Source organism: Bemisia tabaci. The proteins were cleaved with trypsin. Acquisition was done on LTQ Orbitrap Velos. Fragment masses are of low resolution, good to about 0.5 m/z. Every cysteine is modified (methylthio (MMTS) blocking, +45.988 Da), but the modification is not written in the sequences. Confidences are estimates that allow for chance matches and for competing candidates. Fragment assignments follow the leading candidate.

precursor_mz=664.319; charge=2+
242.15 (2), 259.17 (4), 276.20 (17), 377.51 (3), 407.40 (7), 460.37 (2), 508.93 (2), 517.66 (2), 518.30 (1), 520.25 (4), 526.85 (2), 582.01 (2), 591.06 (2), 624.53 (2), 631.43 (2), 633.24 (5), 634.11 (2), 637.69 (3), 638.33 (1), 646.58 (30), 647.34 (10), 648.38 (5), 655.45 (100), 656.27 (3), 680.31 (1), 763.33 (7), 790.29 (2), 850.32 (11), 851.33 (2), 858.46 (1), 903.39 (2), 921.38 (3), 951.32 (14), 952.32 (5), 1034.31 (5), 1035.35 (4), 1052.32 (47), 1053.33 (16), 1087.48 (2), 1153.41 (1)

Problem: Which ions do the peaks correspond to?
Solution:
276.20,y_2 or b_2
407.40,y_3
460.37,b_4-H2O
520.25,y_4
526.85,y_9 2+
591.06,y_10 2+
655.45,precursor-H2O 2+
680.31,b_6
763.33,y_6
790.29,b_7-H2O
850.32,y_7
851.33,y_7 isotope
903.39,b_8-H2O
921.38,b_8
951.32,y_8
952.32,y_8 isotope
1052.32,y_9
1053.33,y_9 isotope
1153.41,b_10

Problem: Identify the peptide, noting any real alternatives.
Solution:
1) FQTTSDQIMTR - 99%